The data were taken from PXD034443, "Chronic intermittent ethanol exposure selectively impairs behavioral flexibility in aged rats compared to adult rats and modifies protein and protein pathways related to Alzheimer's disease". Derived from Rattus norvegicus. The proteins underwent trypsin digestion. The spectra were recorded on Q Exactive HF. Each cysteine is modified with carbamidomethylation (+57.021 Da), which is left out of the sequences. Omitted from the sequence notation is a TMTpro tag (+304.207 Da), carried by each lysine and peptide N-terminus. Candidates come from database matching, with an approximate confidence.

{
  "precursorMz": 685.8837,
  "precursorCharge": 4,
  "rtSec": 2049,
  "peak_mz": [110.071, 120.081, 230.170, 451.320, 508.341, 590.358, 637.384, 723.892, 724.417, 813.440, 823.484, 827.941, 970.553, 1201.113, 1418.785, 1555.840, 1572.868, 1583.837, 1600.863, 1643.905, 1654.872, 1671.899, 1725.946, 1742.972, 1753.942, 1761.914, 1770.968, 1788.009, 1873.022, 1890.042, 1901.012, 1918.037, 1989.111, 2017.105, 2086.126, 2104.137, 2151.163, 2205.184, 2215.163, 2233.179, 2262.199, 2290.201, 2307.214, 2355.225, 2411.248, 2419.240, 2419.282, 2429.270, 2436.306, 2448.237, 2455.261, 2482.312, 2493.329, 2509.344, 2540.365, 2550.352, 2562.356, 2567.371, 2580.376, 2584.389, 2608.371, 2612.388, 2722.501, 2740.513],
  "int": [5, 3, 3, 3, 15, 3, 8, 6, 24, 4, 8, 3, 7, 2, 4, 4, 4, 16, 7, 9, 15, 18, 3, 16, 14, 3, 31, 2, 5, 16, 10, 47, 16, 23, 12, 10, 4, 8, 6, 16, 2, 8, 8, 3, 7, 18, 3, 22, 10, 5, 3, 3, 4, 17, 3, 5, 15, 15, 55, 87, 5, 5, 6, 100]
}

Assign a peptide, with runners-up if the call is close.
ERPHEGTRPVHAVFVSEGK - very high, 99%

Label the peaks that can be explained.
451.320 is y(1); 508.341 is y(2); 637.384 is y(3); 724.417 is y(4); 823.484 is y(5); 970.553 is y(6); 1788.009 is y(14); 2151.163 is y(17); 590.358 is b(2); 1600.863 is b(11); 1671.899 is b(12); 1770.968 is b(13); 1918.037 is b(14); 2017.105 is b(15); 2104.137 is b(16); 2233.179 is b(17); 2290.201 is b(18); 723.892 is b(10)-17^2; 1583.837 is b(11)-17; 1654.872 is b(12)-17; 827.941 is b(12)-17^2; 1753.942 is b(13)-17; 1901.012 is b(14)-17; 2086.126 is b(16)-18; 2215.163 is b(17)-18; 1572.868 is a(11); 1643.905 is a(12); 1742.972 is a(13); 1890.042 is a(14); 1989.111 is a(15); 2205.184 is a(17); 2262.199 is a(18); 2740.513 is precursor; 110.071 is imm. H; 120.081 is imm. F